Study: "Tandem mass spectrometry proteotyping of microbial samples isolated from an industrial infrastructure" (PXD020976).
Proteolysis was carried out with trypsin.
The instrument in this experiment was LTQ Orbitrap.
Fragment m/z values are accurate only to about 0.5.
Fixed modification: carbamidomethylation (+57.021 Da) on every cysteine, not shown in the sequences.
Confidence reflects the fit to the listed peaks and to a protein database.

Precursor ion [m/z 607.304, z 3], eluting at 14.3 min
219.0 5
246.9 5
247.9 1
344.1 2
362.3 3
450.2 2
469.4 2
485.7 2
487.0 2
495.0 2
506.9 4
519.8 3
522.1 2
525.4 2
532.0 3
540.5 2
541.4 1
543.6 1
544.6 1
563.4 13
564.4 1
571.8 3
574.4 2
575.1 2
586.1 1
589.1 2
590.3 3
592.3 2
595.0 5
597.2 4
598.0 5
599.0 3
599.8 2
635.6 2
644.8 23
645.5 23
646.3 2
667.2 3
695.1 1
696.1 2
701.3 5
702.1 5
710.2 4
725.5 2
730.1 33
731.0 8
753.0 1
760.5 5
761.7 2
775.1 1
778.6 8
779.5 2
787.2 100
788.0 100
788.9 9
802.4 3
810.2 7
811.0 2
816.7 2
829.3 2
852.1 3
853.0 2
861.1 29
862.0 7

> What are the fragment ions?
563.4 (y9++), 644.8 (y10++), 730.1 (y12++), 787.2 (y13++), 861.1 (y14++), 362.3 (b3), 485.7 (b9++), 778.6 (y13-H2O++)

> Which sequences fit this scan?
VFDGLYSTSERDKFR (confidence 99%)

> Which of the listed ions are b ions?
b3 and b9.

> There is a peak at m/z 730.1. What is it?
What appears at m/z 730.1 is y12++, namely the last 12 residues (GLYSTSERDKFR), charge 2+.

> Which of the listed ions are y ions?
y9, y10, y12, y13 and y14.

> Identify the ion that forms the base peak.
The peak at m/z 787.2 is the ion y13++, which here means the last 13 residues (DGLYSTSERDKFR), charge 2+.